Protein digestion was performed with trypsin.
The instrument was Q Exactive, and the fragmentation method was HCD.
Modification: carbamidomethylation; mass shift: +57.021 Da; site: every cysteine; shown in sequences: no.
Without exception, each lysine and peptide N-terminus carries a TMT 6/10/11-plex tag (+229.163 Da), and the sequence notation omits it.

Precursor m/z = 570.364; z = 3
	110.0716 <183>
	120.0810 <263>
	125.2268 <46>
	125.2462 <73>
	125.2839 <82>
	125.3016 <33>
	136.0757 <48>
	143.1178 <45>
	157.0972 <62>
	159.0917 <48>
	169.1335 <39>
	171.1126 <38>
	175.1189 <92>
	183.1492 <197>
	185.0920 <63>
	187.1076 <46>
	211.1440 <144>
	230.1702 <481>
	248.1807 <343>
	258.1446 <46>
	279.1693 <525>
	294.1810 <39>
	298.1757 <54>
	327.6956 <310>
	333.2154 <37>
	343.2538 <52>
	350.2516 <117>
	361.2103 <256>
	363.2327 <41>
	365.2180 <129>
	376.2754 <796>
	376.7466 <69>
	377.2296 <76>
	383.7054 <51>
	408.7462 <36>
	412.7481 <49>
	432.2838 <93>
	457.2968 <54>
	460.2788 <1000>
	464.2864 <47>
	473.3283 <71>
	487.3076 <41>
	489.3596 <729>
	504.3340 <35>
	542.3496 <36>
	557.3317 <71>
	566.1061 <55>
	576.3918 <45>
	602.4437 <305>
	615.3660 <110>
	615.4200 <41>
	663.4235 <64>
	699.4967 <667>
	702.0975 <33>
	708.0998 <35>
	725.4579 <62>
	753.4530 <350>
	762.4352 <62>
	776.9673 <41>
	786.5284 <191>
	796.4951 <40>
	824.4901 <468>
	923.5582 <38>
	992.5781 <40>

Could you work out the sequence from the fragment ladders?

From precursor m/z 570.364 and charge 3+, the neutral mass comes to 1708.070 Da.

y ladder (C-terminus first), start = water + proton (19.018):
y1 376.2754: +357.2576 = K(+229.16)
y2 489.3596: +113.0842 = L/I
y3 602.4437: +113.0841 = L/I
y4 699.4967: +97.0530 = P
y5 786.5284: +87.0317 = S
MH+ - last y ion: 922.55 = an unassigned stretch

b ladder as read from the N-terminus, with a proton (1.007) as the base:
b1 361.2103: +360.2030 = M with the terminal +229.16
b2 460.2788: +99.0685 = V
b3 557.3317: +97.0529 = P
b5 753.4530: +196.1213 = a mass that would fit P + V
b6 824.4901: +71.0371 = A
b7 923.5582: +99.0681 = V

Together the steps give MVP{196.1213}AVSPLLK, with each open stretch written as its mass. Each L may be isoleucine.

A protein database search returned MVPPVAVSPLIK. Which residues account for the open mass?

Gap 196.1213 -> PV (196.121)
The whole peptide comes to 1708.073 Da, against 1708.070 measured.

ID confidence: 99%
What each peak is: int. VA-CO at 143.1178, int. SP-CO at 157.0972, int. VA at 171.1126, int. PL-CO at 183.1492, int. SP at 185.0920, int. VS at 187.1076, int. PL at 211.1440, tag ion at 230.1702, int. AVS at 258.1446, int. VPP at 294.1810, int. SPL at 298.1757, a1+ at 333.2154, y4++ at 350.2516, b1+ at 361.2103, int. PPVA at 365.2180, y1+ at 376.2754, a2+ at 432.2838, b2+ at 460.2788, int. PPVAV at 464.2864, y2+ at 489.3596, b3+ at 557.3317, y3+ at 602.4437, y4+ at 699.4967, a5+ at 725.4579, b5+ at 753.4530, y5+ at 786.5284, a6+ at 796.4951, b6+ at 824.4901, b7+ at 923.5582, b8-H2O+ at 992.5781